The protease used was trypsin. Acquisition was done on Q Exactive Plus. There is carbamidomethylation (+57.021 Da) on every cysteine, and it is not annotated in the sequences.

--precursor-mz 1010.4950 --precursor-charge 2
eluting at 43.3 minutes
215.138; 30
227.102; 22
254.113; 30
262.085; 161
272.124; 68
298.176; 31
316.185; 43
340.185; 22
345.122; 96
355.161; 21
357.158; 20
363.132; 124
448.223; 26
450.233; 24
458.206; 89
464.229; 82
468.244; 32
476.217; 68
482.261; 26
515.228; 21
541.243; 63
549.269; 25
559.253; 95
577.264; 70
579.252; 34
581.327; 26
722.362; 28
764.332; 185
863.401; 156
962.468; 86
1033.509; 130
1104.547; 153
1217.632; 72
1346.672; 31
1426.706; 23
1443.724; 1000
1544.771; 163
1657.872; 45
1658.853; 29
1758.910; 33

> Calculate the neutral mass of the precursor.
2018.975 Da. Working: subtract the proton mass 1.00728 from the m/z, then multiply by 2.

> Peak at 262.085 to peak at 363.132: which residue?
Taking the difference yields 101.047, in agreement with threonine (T), residue mass 101.048.

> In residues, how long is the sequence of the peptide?
Residue count: 19.

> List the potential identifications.
#1 TCTLTPELAAVVGQDSMAR | almost certain

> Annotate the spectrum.
464.23 -> y4, 579.25 -> y5 +D, 764.33 -> y7 +GQ, 863.40 -> y8 +V, 962.47 -> y9 +V, 1033.51 -> y10 +A, 1104.55 -> y11 +A, 1217.63 -> y12 +L, 1346.67 -> y13 +E, 1443.72 -> y14 +P, 722.36 -> y14 2+, 1544.77 -> y15 +T, 1657.87 -> y16 +L, 1758.91 -> y17 +T, 262.09 -> b2 +TC, 363.13 -> b3 +T, 476.22 -> b4 +L, 577.26 -> b5 +T, 1426.71 -> y14-NH3, 345.12 -> b3-H2O, 458.21 -> b4-H2O, 559.25 -> b5-H2O, 448.22 -> a4, 549.27 -> a5, 215.14 -> int. TL, 227.10 -> int. PE, 298.18 -> int. TLT-H2O, 316.19 -> int. TLT, 340.19 -> int. PEL, 482.26 -> int. PELAA, 581.33 -> int. PELAAV

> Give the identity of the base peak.
Ion: y14. m/z: 1443.724. Corresponds to the last 14 residues (PELAAVVGQDSMAR), charge 1+.